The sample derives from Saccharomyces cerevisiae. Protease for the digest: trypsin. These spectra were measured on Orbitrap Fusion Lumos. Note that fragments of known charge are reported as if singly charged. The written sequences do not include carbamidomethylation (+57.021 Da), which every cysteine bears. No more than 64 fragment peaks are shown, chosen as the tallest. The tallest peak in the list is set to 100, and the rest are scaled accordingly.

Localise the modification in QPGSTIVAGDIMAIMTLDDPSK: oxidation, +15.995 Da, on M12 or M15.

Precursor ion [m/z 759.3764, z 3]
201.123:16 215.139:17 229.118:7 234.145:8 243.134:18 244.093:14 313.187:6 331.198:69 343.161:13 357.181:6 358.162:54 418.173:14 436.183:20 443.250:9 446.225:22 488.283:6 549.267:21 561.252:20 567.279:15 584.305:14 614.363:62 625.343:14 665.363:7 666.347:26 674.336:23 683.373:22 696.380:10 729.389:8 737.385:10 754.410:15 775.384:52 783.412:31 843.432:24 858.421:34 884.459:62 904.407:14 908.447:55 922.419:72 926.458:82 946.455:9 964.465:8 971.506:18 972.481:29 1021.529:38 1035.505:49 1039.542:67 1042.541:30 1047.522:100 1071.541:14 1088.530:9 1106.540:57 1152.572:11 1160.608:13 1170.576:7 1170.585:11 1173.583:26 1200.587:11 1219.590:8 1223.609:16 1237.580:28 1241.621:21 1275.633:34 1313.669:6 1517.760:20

A modification at M15 accounts for y8 at 922.419, y9 at 1035.505 and y10 at 1106.540, whereas one at M12 does not. The modification is assigned to M15: QPGSTIVAGDIMAIM[Oxidation]TLDDPSK.

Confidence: firm
Peak annotations: 201.123 -> int. DI-CO | 215.139 -> int. TI | 229.118 -> int. DI | 234.145 -> y2 | 244.093 -> int. AGD | 313.187 -> y3-H2O | 331.198 -> y3 | 343.161 -> int. PGST | 446.225 -> y4 | 561.252 -> y5 | 567.279 -> b6-NH3 | 584.305 -> b6 | 665.363 -> b7-H2O | 666.347 -> b7-NH3 | 674.336 -> y6 | 683.373 -> b7 | 737.385 -> b8-NH3 | 754.410 -> b8 | 775.384 -> y7 | 858.421 -> y8-CH4SO | 904.407 -> y8-H2O | 908.447 -> b10-H2O | 922.419 -> y8 | 926.458 -> b10 | 971.506 -> y9-CH4SO | 1021.529 -> b11-H2O | 1035.505 -> y9 | 1039.542 -> b11 | 1042.541 -> y10-CH4SO | 1088.530 -> y10-H2O | 1106.540 -> y10 | 1152.572 -> b12-H2O | 1170.585 -> b12 | 1173.583 -> y11-CH4SO | 1223.609 -> b13-H2O | 1237.580 -> y11 | 1241.621 -> b13